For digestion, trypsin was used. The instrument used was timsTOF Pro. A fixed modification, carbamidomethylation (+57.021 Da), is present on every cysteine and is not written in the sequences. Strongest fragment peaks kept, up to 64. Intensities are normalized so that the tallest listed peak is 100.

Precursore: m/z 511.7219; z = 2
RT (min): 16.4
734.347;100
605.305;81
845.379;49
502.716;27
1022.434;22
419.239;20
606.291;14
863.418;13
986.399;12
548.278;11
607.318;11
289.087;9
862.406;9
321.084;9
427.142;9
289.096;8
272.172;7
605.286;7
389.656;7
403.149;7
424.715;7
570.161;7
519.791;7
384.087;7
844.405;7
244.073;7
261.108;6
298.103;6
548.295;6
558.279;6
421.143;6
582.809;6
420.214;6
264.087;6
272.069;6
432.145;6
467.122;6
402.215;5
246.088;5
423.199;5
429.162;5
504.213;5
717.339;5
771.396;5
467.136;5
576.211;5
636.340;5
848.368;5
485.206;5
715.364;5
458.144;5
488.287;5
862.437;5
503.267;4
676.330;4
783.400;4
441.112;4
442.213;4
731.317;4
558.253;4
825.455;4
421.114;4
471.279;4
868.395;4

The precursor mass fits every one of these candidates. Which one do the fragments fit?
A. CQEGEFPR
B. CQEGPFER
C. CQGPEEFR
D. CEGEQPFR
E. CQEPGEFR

Answer: A

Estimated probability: 0.99
Marked peaks:
ion	m/z
y(2)	272.172
y(3)	419.239
y(4)	548.278
y(5)	605.305
y(6)	734.347
y(7)	862.406
b(2)	289.096
y(3)-NH3	402.215
y(7)-NH3	845.379
b(2)-NH3	272.069
parent-H2O 2+	502.716
parent	1022.434